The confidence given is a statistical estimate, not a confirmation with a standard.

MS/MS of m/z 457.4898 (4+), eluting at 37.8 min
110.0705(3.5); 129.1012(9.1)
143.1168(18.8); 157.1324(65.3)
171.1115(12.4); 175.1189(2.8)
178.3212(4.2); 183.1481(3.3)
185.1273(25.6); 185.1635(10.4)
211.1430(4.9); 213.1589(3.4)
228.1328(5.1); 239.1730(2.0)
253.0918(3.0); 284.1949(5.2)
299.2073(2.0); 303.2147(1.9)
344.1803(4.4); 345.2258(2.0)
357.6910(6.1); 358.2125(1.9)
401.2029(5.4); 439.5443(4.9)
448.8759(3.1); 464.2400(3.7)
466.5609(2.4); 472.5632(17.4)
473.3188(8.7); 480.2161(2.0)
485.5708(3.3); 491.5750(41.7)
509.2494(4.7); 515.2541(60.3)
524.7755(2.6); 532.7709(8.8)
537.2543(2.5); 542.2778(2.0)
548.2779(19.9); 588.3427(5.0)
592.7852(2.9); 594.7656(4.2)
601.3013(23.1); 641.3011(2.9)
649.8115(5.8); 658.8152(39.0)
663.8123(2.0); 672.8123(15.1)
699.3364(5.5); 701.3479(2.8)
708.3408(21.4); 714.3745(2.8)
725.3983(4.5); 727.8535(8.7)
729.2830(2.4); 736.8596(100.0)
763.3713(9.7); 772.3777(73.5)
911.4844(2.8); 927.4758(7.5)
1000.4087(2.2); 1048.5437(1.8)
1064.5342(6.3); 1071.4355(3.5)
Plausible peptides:
1. ALVAGVDHHW(ox)HDGIRK 80%
Interpreted peaks: 110.0705 immonium H, 129.1012 y1-H2O+, 143.1168 VA-CO internal, 157.1324 a2+, 171.1115 VA internal, 185.1273 b2+, 185.1635 LV-CO internal, 213.1589 LV internal, 228.1328 VAG internal, 253.0918 DH internal, 284.1949 b3+, 303.2147 y2+, 401.2029 y9+++, 439.5443 y10+++, 464.2400 y7++, 472.5632 y11+++, 473.3188 y4+, 491.5750 y12+++, 515.2541 y13+++, 532.7709 y8++, 548.2779 y14+++, 588.3427 y5+, 592.7852 y9-NH3++, 601.3013 y9++, 649.8115 y10-H2O++, 658.8152 y10++, 699.3364 y11-H2O++, 708.3408 y11++, 725.3983 y6+, 727.8535 y12-H2O++, 736.8596 y12++, 763.3713 y13-H2O++, 772.3777 y13++, 927.4758 y7+, 1064.5342 y8+

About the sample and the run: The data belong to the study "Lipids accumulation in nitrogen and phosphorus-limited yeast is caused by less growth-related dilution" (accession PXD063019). Organisms in this study: Yarrowia lipolytica and Rhodotorula toruloides. The sample: strain: IFO0880; material: cells; method: label-free data-dependent acquisition, Orbitrap Fusion Lumos. The protein sample was treated with trypsin for digestion. The technique used to fragment the peptides was HCD.